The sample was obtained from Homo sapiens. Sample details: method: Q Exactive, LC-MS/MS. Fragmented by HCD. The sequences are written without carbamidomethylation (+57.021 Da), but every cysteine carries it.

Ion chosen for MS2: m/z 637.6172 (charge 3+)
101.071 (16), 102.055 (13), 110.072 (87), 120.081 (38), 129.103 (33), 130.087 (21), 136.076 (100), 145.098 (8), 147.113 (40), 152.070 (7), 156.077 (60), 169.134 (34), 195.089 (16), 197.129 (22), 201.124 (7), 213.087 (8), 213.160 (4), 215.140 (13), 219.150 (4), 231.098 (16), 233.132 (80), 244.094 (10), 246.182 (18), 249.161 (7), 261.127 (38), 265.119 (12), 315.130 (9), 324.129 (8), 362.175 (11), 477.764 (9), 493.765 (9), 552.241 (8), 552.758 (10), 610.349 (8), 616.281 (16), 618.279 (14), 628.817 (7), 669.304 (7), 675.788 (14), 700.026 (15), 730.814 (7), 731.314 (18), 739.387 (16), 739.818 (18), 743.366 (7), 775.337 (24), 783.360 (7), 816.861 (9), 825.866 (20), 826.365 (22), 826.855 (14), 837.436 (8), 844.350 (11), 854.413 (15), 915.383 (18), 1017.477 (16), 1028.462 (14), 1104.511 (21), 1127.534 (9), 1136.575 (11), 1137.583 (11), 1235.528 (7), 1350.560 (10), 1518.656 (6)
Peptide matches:
1. M(ox)LTAQDMSYDEARNLH [99%]
Modified residues: oxidation on M1 | Mass error: -0.0 ppm | Matched intensity: 60% | From protein: Spectrin beta chain, non-erythrocytic 1 (SPTBN1, Q01082) | Residues: 1295-1310 | Observed mass: 1909.830 Da | Order taken from the database: M1-L2, A12-L15
Matched peaks:
ion	m/z
y1	156.077
y5	610.349
y6	739.387
y7	854.413
y8	1017.477
y9	1104.511
y9++	552.758
y10++	618.279
y11	1350.560
y11++	675.788
y12++	739.818
y13++	775.337
y14++	825.866
b2	261.127
b3	362.175
y12-H2O++	730.814
y12-NH3++	731.314
y14-H2O++	816.861
b2-CH4SO	197.129
a2	233.132
LT internal	215.140
QD internal	244.094
AQD internal	315.130
imm(Q)	101.071
imm(E)	102.055
imm(H)	110.072
imm(Y)	136.076
y14++ iso1	826.365